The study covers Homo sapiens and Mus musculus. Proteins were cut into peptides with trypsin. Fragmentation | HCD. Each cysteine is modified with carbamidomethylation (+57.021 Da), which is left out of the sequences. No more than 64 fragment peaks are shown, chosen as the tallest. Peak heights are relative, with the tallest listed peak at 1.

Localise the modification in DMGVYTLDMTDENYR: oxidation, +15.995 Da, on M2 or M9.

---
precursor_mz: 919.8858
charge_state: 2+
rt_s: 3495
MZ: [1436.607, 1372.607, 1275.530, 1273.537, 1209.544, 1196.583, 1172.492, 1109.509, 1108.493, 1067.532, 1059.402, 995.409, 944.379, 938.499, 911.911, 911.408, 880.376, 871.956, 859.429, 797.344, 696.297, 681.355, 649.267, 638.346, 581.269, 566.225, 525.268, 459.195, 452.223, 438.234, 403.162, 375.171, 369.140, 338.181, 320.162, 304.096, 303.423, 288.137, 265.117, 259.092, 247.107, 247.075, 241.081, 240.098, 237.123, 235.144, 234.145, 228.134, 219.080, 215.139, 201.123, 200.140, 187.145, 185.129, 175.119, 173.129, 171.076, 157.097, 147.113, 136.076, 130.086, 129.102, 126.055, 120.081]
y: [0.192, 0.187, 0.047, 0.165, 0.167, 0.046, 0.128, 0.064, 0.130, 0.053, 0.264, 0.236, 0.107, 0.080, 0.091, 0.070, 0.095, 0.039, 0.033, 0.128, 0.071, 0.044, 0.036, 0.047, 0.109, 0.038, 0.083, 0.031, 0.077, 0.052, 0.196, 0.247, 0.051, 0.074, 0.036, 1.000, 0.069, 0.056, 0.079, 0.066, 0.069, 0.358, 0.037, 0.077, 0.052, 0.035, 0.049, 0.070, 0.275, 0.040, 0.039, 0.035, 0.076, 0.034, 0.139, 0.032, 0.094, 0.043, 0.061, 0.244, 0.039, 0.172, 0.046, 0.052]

With the modification at M9, the peptide reads DMGVYTLDM[Oxidation]TDENYR. The ions b2 at 247.075, b3 at 304.096 and y8 at 1059.402 fit M9 and not M2.

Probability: 99%
Peak identities: y1 = 175.119, y2 = 338.181, y3 = 452.223, y4 = 581.269, y5 = 696.297, y6 = 797.344, y7 = 944.379, y8 = 1059.402, y9 = 1172.492, y10 = 1273.537, y11 = 1436.607, b2 = 247.075, b3 = 304.096, b4 = 403.162, b5 = 566.225, y7-CH4SO = 880.376, y8-CH4SO = 995.409, y9-CH4SO = 1108.493, y10-CH4SO = 1209.544, y11-CH4SO = 1372.607, b6-H2O = 649.267, a2 = 219.080, a4 = 375.171, int. GV-CO = 129.102, int. GV = 157.097, int. TL-CO = 187.145, int. TL = 215.139, int. YT-CO = 237.123, int. YT-H2O = 247.107, int. YT = 265.117, int. MGV = 288.137, int. GVY = 320.162, imm. Y = 136.076